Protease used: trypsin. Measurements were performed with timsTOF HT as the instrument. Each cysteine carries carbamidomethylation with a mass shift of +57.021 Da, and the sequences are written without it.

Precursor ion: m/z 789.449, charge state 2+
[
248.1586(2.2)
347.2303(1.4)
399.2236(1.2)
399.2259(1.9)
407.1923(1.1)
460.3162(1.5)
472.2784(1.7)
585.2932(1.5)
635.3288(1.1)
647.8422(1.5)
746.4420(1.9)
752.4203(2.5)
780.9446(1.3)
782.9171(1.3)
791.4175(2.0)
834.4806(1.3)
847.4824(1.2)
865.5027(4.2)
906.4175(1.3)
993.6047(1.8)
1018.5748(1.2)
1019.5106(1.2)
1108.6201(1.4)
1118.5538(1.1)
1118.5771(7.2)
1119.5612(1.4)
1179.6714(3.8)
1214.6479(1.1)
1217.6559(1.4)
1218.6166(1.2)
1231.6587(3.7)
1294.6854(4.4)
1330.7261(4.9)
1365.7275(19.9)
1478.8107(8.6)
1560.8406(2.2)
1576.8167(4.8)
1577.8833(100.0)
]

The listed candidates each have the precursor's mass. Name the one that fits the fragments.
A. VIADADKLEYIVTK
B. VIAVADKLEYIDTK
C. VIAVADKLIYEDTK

It's A: VIADADKLEYIVTK. Count the b and y ions that match: 17 for A, 6 for B and 6 for C.

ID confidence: 99%
Fragment ions:
y2	248.16
y3	347.23
b4	399.22
y4	460.32
b6	585.29
y11++	647.84
y6	752.42
precursor-NH3++	780.94
y7-H2O	847.48
y7	865.50
y8	993.60
y9	1108.62
b10	1118.58
y10	1179.67
b11-NH3	1214.65
b11	1231.66
y11	1294.69
b12	1330.73
y12	1365.73
y13	1478.81
precursor	1577.88